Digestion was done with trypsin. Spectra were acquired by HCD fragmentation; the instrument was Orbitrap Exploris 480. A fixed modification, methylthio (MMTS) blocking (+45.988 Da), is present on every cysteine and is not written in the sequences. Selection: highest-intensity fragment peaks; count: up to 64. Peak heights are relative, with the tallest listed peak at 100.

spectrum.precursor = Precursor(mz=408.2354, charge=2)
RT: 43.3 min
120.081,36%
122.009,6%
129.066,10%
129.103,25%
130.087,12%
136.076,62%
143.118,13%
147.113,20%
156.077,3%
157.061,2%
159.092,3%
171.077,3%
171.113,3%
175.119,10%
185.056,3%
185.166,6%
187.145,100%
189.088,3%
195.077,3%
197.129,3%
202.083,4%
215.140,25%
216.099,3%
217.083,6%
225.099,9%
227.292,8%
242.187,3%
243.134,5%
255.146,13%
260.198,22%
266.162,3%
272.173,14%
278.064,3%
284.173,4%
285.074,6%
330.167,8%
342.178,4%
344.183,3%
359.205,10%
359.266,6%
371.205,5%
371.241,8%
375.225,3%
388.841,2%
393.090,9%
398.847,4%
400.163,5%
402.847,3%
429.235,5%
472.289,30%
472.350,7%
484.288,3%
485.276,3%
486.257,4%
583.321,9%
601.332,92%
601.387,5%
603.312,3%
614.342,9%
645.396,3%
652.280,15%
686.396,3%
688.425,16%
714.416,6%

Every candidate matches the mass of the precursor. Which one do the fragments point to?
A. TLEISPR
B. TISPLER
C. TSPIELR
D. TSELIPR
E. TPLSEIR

A, which is TLEISPR.

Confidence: confident, 99%
Peak annotations: [(175.119, "y1"), (272.173, "y2"), (359.205, "y3"), (472.289, "y4"), (601.332, "y5"), (714.416, "y6"), (215.140, "b2"), (344.183, "b3"), (255.146, "y2-NH3"), (342.178, "y3-NH3"), (583.321, "y5-H2O"), (197.129, "b2-H2O"), (187.145, "a2"), (243.134, "internal LE"), (330.167, "internal EIS")]